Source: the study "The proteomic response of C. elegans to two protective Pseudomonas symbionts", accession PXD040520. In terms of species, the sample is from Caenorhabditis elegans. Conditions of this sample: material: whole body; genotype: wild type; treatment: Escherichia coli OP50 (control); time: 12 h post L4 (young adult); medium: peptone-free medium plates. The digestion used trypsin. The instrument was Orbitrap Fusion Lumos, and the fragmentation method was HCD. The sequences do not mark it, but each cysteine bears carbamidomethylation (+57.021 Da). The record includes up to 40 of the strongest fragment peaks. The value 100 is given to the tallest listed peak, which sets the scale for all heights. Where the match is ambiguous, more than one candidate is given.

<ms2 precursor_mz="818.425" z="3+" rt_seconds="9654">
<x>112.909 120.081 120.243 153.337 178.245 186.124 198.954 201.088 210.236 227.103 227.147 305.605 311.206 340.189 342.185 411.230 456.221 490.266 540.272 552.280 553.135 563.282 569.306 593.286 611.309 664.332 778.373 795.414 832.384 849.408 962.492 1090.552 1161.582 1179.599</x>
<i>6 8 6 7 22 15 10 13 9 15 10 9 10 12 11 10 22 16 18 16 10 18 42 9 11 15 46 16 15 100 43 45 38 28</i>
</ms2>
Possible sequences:
* NVQNLPEIAEAIAQIANTTSAER, probability 99%
Modified residues: none | Theoretical neutral mass: 2452.2558 Da | Matched intensity: 75% | Cleavages seen: 11 of 22 | Source protein: Ubiquitin carboxyl-terminal hydrolase (usp-5, A0A8D9I6U5) | Residues: 123-145 | Residues the ladder does not order: N1-N4, P6-E7, I8-A11, T19-R23
Fragment ions: 186.124 (a2), 201.088 (int(AE)), 227.103 (int(PE)), 340.189 (int(LPE)), 456.221 (b4), 552.280 (b5-NH3), 563.282 (y5), 569.306 (b5), 611.309 (int(PEIAEA)), 664.332 (y6), 778.373 (y7), 795.414 (b7), 832.384 (y8-NH3), 849.408 (y8), 962.492 (y9), 1090.552 (y10), 1161.582 (y11), 1179.599 (b11)